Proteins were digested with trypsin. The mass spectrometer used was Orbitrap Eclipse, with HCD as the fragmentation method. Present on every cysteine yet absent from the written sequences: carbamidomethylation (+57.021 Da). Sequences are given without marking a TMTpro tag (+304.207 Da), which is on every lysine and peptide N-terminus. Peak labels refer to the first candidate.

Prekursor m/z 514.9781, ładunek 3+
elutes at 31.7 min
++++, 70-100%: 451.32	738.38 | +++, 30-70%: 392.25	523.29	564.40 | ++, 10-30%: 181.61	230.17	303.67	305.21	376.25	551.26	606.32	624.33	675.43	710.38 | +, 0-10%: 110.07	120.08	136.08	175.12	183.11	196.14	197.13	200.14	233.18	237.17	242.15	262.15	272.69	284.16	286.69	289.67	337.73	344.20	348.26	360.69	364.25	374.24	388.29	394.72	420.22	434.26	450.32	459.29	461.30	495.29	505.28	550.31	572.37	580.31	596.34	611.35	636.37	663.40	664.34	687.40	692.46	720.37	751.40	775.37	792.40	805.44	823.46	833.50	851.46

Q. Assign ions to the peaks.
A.
- y1, 451.32
- b4, 738.38
- b2, 523.29
- y2, 564.40
- b1, 392.25
- b3, 624.33
- tag ion, 305.21
- b3-H2O, 606.32
- a4, 710.38
- y3-NH3, 675.43
- b5, 851.46
- b4-H2O, 720.37
- y3, 692.46
- a2, 495.29
- internal LQ, 242.15
- b2-H2O, 505.28
- a3, 596.34
- a5, 823.46
- a1, 364.25

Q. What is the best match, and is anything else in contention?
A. SMTNLQIK (99%)

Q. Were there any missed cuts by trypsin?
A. No missed cleavages.

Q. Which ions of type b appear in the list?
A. b1, b2, b3, b4 and b5.

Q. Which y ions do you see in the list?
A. y1, y2 and y3.